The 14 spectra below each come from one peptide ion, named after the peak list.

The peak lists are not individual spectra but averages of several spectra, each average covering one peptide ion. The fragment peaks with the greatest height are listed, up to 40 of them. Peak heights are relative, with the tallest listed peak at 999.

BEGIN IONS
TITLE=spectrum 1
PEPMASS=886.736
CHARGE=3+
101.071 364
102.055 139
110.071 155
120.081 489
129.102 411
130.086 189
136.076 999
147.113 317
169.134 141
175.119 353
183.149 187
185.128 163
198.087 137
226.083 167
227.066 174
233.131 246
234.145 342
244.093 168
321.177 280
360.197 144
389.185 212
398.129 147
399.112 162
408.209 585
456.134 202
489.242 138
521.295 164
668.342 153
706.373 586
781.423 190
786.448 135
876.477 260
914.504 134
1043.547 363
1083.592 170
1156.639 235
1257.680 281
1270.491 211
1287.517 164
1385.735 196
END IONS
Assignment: QNGDGVGGSITYDYEGFGIGGAISSSK with a sodium ion in place of a proton (+21.982 Da) (unlocalised)
How sure: 90%
Peak annotations:
ion	m/z
y1	147.113
y2	234.145
y3	321.177
y4	408.209
y5	521.295
y8	706.373
y10	876.477
y1-18	129.102
y1-17	130.086
b2-17	226.083
b4-17	398.129
a1	101.071
AI internal	185.128
imm(F)	120.081
imm(Y)	136.076

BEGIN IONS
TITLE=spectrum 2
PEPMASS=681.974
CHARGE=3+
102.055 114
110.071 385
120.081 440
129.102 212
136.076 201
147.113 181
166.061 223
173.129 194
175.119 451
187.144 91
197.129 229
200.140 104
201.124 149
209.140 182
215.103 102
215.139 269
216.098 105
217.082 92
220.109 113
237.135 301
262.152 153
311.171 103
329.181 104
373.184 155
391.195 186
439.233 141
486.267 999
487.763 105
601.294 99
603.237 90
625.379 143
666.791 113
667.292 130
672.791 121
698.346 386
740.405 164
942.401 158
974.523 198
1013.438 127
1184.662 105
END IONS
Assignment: TVTHMQDEAANF[Deamidated]PDPVDR
How sure: 90%
Mods: deamidation on F12
Elemental formula: C86H130N24O32S
Monoisotopic mass: 2042.9004 Da
Stretches of unproven order: T1-V2, T3-H4, M5-E8, A10-P13, P15-D17
Peak annotations:
ion	m/z
y1	175.119
y4	486.267
y5	601.294
b2	201.124
b4	439.233
b8	942.401
b9	1013.438
a2	173.129
PV internal	197.129
VD internal	215.103
imm(E)	102.055
imm(H)	110.071
imm(F)	120.081

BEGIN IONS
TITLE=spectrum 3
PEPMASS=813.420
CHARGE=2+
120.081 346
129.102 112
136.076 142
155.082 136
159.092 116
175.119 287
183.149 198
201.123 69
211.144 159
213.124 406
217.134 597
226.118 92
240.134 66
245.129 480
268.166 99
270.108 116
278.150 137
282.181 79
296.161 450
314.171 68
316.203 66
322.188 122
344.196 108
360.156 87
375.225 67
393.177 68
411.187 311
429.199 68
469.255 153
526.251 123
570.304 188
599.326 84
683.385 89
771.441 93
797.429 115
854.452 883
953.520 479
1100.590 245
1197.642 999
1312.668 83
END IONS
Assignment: [Formyl]-IATDPFVGNLTFFR
How sure: 99%
Mods: formylation on the N-terminus
Elemental formula: C77H112N18O21
Monoisotopic mass: 1624.8249 Da
Stretches of unproven order: I1-A2
Peak annotations:
ion	m/z
y1	175.119
y2	322.188
y3	469.255
y4	570.304
y5	683.385
y6	797.429
y7	854.452
y8	953.520
y9	1100.590
y10	1197.642
y10^2	599.326
y11	1312.668
b2	213.124
b3	314.171
b4	429.199
b5	526.251
b3-18	296.161
b4-18	411.187
PF-28 internal	217.134
PF internal	245.129
PFV internal	344.196
DPF internal	360.156
imm(F)	120.081

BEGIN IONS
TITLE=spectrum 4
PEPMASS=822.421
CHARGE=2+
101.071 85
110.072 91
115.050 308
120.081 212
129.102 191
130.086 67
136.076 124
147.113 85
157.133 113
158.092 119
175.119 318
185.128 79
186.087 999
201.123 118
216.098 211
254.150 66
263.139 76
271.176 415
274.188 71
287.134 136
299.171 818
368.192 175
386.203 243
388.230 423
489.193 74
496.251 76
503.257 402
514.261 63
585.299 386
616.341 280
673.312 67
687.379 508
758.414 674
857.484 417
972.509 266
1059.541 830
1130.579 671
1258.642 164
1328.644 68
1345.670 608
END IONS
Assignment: [Carbamyl]-AAISQASDVAALDNVR
How sure: 99%
Mods: carbamylation on the N-terminus
Elemental formula: C67H114N22O26
Monoisotopic mass: 1642.8275 Da
Stretches of unproven order: none
Peak annotations:
ion	m/z
y1	175.119
y2	274.188
y3	388.230
y4	503.257
y5	616.341
y6	687.379
y7	758.414
y8	857.484
y9	972.509
y10	1059.541
y11	1130.579
y12	1258.642
y13	1345.670
b1	115.050
b2	186.087
b3	299.171
b4	386.203
b5	514.261
b6	585.299
y13-17	1328.644
b4-18	368.192
b5-18	496.251
a2	158.092
a3	271.176
AI-28 internal	157.133
AI internal	185.128
IS internal	201.123
SQ internal	216.098
SQA internal	287.134
imm(Q)	101.071

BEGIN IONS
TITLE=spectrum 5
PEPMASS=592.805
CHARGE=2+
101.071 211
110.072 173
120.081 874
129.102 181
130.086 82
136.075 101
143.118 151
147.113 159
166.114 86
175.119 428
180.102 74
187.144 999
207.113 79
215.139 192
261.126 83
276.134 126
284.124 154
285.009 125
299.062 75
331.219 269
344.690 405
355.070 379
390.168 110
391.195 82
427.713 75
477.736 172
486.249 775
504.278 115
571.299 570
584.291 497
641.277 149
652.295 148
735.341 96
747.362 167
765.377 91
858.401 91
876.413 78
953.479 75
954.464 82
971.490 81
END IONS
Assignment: [Carbamyl]-GIPADLEDRR
How sure: 90%
Mods: carbamylation on the N-terminus
Elemental formula: C48H81N17O18
Monoisotopic mass: 1183.5945 Da
Stretches of unproven order: G1-I2, P3-D5, L6-D8
Peak annotations:
ion	m/z
y1	175.119
y2	331.219
y5^2	344.690
y8	971.490
y8^2	486.249
y8-18	953.479
y8-17	954.464
y8-17^2	477.736
prec-17^2	584.291
PAD internal	284.124
PADLED internal	641.277

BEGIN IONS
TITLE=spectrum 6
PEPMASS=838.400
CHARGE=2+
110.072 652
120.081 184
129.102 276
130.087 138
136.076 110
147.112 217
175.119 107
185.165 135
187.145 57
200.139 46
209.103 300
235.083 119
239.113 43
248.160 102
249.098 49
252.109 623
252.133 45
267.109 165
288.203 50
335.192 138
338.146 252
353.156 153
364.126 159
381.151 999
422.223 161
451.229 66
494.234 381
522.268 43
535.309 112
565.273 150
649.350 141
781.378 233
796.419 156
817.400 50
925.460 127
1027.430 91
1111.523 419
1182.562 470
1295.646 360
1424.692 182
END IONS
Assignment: [Carbamyl]-AHEIAGEEFNLSSTK
How sure: 99%
Mods: carbamylation on the N-terminus
Elemental formula: C71H110N20O27
Monoisotopic mass: 1674.7849 Da
Stretches of unproven order: G6-E7
Peak annotations:
ion	m/z
y1	147.112
y2	248.160
y3	335.192
y4	422.223
y5	535.309
y6	649.350
y7	796.419
y8	925.460
y10	1111.523
y11	1182.562
y12	1295.646
y13	1424.692
y14^2	781.378
b2	252.109
b3	381.151
b4	494.234
b5	565.273
y1-18	129.102
y1-17	130.087
a3	353.156
HE-28 internal	239.113
HE-18 internal	249.098
HE internal	267.109
HEIA internal	451.229
imm(H)	110.072
imm(F)	120.081

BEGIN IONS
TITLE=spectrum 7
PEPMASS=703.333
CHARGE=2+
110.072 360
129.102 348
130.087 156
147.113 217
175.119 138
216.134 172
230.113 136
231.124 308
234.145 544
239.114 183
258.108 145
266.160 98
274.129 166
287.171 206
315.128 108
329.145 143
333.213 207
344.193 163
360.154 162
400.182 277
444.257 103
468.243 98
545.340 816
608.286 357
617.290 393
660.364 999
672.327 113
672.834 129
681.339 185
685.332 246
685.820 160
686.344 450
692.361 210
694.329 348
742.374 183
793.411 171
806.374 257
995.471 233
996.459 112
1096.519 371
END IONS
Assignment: K[Carboxy]HTSDTPFDVSK
How sure: 99%
Mods: carboxylation on K1
Elemental formula: C60H92N16O23
Monoisotopic mass: 1404.6521 Da
Stretches of unproven order: S4-D5, P7-D9
Peak annotations:
ion	m/z
y1	147.113
y2	234.145
y3	333.213
y6	692.361
y7	793.411
y9	995.471
y10	1096.519
y11^2	617.290
y1-18	129.102
y1-17	130.087
y2-18	216.134
y11-18^2	608.286
prec-18^2	694.329
PFD internal	360.154
imm(H)	110.072
y9 13C	996.459

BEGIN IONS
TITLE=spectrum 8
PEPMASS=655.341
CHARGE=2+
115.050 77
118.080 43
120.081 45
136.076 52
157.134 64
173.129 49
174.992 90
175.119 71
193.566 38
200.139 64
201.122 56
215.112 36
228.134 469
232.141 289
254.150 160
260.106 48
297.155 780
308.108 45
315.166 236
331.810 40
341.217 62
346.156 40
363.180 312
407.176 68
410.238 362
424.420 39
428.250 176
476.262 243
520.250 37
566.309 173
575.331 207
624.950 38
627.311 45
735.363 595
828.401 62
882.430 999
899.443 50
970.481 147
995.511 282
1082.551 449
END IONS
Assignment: [Carbamyl]-ALSLFC[Carbamidomethyl]VIMGR
How sure: 99%
Mods: carbamylation on the N-terminus and carbamidomethylation on C6
Elemental formula: C57H96N16O15S2
Monoisotopic mass: 1308.6682 Da
Stretches of unproven order: F5-V7
Peak annotations:
ion	m/z
y1	175.119
y2	232.141
y3	363.180
y4	476.262
y7	882.430
y8	995.511
y9	1082.551
b1	115.050
b2	228.134
b3	315.166
b4	428.250
y2-17	215.112
y3-17	346.156
b3-18	297.155
b4-18	410.238
a2	200.139
LS-28 internal	173.129
LS internal	201.122
C[Carbamidomethyl]V internal	260.106
FC[Carbamidomethyl] internal	308.108
FC[Carbamidomethyl]V internal	407.176
imm(F)	120.081

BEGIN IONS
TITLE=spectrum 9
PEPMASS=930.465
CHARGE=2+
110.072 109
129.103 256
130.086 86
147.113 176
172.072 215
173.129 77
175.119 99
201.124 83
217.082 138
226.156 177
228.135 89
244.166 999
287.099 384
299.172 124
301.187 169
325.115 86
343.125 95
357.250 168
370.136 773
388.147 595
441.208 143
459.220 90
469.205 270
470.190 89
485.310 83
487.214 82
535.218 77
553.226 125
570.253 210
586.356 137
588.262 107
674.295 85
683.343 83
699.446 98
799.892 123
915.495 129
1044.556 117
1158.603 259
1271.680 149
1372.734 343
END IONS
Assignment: [Carboxymethyl]-GGDTVTLNETDLTQIPK
How sure: 99%
Mods: carboxymethylation on the N-terminus
Elemental formula: C78H130N20O32
Monoisotopic mass: 1858.9160 Da
Stretches of unproven order: G1-V5, E9-D11
Peak annotations:
ion	m/z
y1	147.113
y2	244.166
y3	357.250
y4	485.310
y5	586.356
y6	699.446
y9	1044.556
y10	1158.603
y11	1271.680
y12	1372.734
y1-18	129.103
y1-17	130.086
y2-18	226.156
b5-18	470.190

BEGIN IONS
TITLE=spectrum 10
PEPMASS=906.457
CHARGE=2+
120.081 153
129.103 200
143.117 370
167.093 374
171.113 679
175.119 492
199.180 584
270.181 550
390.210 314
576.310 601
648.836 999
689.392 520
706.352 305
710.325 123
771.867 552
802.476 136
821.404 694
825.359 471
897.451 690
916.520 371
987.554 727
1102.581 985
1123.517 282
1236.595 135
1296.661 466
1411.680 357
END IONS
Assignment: AVVMDH[Carbamidomethyl]DANIISVSQR
How sure: 99%
Mods: carbamidomethylation on H6
Elemental formula: C75H126N24O26S
Monoisotopic mass: 1810.8996 Da
Stretches of unproven order: A1-V2, S12-V13, S14-Q15
Peak annotations:
ion	m/z
y1	175.119
y3	390.210
y5	576.310
y6	689.392
y7	802.476
y8	916.520
y9	987.554
y10	1102.581
y11	1296.661
y11^2	648.836
y12	1411.680
y12^2	706.352
y13^2	771.867
y14^2	821.404
b2	171.113
b3	270.181
b6	710.325
b7	825.359
b10	1123.517
b11	1236.595
a2	143.117
prec-18^2	897.451

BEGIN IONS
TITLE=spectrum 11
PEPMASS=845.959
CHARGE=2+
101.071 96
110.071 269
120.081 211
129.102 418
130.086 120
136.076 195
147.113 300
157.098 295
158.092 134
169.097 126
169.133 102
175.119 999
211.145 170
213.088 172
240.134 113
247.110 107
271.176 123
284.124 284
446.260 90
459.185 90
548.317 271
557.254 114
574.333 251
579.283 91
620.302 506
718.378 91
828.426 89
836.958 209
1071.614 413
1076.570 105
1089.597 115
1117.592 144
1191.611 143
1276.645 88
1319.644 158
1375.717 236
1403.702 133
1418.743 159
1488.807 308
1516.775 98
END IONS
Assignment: GVVVQDAALLESGAAIR with a sodium ion in place of a proton (+21.982 Da); the site is not settled
How sure: 90%
Peak annotations:
ion	m/z
y1	175.119
y6	574.333
y11	1071.614
y14^2	718.378
b2	157.098
b6	620.302
b11	1117.592
b15	1403.702
b16	1516.775
y1-17	158.092
y2-17	271.176
y12-17	1191.611
y13-17	1319.644
y14-17	1418.743
a2	129.102
a11	1089.597
a15	1375.717
a16	1488.807
prec-18^2	836.958
imm(Q)	101.071

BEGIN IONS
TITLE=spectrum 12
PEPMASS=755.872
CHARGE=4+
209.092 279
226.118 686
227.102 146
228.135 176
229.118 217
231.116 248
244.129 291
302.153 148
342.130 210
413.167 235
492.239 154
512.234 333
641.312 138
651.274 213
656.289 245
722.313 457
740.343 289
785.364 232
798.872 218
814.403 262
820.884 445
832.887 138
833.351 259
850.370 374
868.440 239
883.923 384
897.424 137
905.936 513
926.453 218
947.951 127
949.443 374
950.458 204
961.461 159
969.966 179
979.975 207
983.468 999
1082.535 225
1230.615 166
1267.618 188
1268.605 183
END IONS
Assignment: DKPEDAVLDVQGIATVTPAIVQAC[Carbamidomethyl]TQDK plus a potassium ion in place of a proton (+37.956 Da), site not determined
How sure: 90%
Peak annotations:
ion	m/z
y5	651.274
y6	722.313
y7	850.370
y8	949.443
y11	1230.615
b2	244.129
b6	656.289
b8	868.440
b19^2	979.975
y7-17	833.351
y24-17^2	1267.618
b2-18	226.118
b2-17	227.102
PED internal	342.130
PEDA internal	413.167
PEDAV internal	512.234
y8 13C	950.458

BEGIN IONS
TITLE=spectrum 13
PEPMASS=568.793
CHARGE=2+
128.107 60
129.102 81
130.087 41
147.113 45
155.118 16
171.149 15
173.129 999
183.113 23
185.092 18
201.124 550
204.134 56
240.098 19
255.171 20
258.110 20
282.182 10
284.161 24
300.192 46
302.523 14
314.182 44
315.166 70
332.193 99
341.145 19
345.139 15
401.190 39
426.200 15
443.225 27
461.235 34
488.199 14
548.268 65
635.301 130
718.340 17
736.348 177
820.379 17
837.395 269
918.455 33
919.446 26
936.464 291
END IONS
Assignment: TVVTTSSEQGK
How sure: 99%
Mods: none
Elemental formula: C46H81N13O20
Monoisotopic mass: 1135.5721 Da
Stretches of unproven order: T1-V2
Peak annotations:
ion	m/z
y1	147.113
y2	204.134
y3	332.193
y4	461.235
y5	548.268
y6	635.301
y7	736.348
y8	837.395
y9	936.464
b2	201.124
b3	300.192
y1-18	129.102
y1-17	130.087
y3-18	314.182
y3-17	315.166
y4-18	443.225
y7-18	718.340
y9-18	918.455
b2-18	183.113
b3-18	282.182
a2	173.129
EQ-18 internal	240.098
EQ internal	258.110
SEQ internal	345.139
y9-18 13C	919.446

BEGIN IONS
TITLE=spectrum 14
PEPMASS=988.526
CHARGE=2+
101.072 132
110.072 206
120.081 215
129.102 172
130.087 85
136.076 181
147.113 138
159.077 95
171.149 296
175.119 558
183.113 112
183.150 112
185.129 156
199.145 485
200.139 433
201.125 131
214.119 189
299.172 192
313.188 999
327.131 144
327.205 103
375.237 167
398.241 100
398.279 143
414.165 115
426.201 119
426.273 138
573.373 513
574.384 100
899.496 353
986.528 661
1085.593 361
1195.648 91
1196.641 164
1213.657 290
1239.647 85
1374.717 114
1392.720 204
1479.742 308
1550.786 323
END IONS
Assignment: VVNIASY[Oxidation]QVSPNDVVSIR
How sure: 99%
Mods: oxidation on Y7
Elemental formula: C86H142N24O29
Monoisotopic mass: 1975.0375 Da
Stretches of unproven order: P11-D13, S16-I17
Peak annotations:
ion	m/z
y1	175.119
y3	375.237
y5	573.373
y8	899.496
y9	986.528
y10	1085.593
y11	1213.657
y12	1392.720
y13	1479.742
y14	1550.786
b2	199.145
b3	313.188
b4	426.273
y11-18	1195.648
a2	171.149
a4	398.279
AS internal	159.077
SI-18 internal	183.113
IA internal	185.129
SI internal	201.125
VN internal	214.119
NIA internal	299.172
PND internal	327.131
VNI internal	327.205
VNIA internal	398.241
SPND internal	414.165
PNDV internal	426.201
imm(Q)	101.072
imm(Y)	136.076
y5 13C	574.384

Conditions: The origin of the sample is Escherichia coli. The fragmentation method was HCD.